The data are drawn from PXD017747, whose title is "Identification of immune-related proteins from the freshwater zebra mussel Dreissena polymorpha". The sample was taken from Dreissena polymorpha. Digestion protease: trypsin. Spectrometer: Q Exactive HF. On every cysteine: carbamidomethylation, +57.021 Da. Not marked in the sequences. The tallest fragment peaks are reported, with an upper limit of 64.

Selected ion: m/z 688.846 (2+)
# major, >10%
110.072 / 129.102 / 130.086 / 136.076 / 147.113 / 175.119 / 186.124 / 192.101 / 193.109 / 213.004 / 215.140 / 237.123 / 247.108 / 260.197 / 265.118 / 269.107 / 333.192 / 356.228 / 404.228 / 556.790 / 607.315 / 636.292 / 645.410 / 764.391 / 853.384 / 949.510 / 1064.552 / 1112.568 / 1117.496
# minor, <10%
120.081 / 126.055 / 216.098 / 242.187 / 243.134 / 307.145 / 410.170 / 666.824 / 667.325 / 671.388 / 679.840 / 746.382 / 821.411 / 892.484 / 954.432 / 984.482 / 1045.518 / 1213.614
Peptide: YTYGKPVNGDLK, carrying a sodium ion in place of a proton (+21.982 Da) at an undetermined site
How sure: probable
Taxon: Dreissena polymorpha
Precursor neutral mass: 1375.677 Da
Fragment annotation:
147.113 → y1 +K
260.197 → y2 +L
764.391 → y7
892.484 → y8 +K
949.510 → y9 +G
1112.568 → y10 +Y
556.790 → y10^2
1213.614 → y11 +T
607.315 → y11^2
265.118 → b2 +YT
1117.496 → b10
129.102 → y1-H2O
130.086 → y1-NH3
242.187 → y2-H2O
746.382 → y7-H2O
247.108 → b2-H2O
410.170 → b3-H2O
237.123 → a2
679.840 → precursor-H2O^2
186.124 → internal GK
136.076 → immonium Y